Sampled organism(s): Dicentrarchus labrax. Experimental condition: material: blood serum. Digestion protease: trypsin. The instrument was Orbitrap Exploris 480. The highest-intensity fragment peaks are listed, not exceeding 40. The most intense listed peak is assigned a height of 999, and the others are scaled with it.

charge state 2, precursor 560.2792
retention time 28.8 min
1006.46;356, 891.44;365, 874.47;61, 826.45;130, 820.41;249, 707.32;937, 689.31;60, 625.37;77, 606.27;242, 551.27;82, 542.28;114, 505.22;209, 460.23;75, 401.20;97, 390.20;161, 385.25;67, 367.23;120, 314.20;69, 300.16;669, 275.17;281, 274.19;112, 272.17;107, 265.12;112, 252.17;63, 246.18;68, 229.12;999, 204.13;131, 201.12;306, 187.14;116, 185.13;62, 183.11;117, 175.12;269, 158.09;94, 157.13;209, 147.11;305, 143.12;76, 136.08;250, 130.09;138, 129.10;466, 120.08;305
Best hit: IDAITTDDAGK
Conf.: 99%
Could also be: -
Mods: none
Chemical formula: C46H78N12O20
Theoretical neutral mass: 1118.5455 Da
Precursor error: -1.5 ppm
Bond coverage: 10 of 10
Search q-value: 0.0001
Ions assigned:
  147.11 y1 +K
  204.13 y2 +G
  275.17 y3 +A
  390.20 y4 +D
  505.22 y5 +D
  606.27 y6 +T
  707.32 y7 +T
  820.41 y8 +I
  891.44 y9 +A
  1006.46 y10 +D
  229.12 b2 +ID
  300.16 b3 +A
  129.10 y1-H2O
  130.09 y1-NH3
  689.31 y7-H2O
  201.12 a2
  551.27 parent-H2O(2+)
  157.13 internal AI-CO
  185.13 internal AI
  401.20 internal DAIT